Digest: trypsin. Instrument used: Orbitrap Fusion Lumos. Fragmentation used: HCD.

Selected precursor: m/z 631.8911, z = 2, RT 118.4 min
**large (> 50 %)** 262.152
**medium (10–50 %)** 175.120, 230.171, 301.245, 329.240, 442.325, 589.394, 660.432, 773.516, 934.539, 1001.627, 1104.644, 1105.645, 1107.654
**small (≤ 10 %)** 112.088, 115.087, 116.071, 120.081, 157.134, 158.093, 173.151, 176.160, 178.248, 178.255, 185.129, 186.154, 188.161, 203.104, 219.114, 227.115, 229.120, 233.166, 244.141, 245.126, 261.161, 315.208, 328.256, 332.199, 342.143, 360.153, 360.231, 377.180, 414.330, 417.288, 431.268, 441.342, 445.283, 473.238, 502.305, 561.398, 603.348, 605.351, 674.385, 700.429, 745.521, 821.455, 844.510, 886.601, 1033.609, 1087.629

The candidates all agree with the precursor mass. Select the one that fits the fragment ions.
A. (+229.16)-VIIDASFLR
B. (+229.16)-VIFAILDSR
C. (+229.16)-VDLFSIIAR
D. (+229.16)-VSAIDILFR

The answer is B.

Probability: 0.99
Annotated peaks: imm. R-NH3 = 112.088; imm. F = 120.081; int(AI-CO) = 157.134; y1-NH3 = 158.093; y1 = 175.120; int(AI) = 185.129; int(FA) = 219.114; int(LD) = 229.120; cleaved tag = 230.171; int(IF-CO) = 233.166; y2-H2O = 244.141; y2-NH3 = 245.126; int(IF) = 261.161; y2 = 262.152; a1 = 301.245; b1 = 329.240; int(IFA) = 332.199; y3-NH3 = 360.153; y3 = 377.180; a2 = 414.330; b2 = 442.325; int(IFAI) = 445.283; y4-NH3 = 473.238; a3 = 561.398; b3 = 589.394; y5 = 603.348; b4 = 660.432; y6 = 674.385; a5 = 745.521; b5 = 773.516; y7 = 821.455; b6 = 886.601; y8 = 934.539; b7 = 1001.627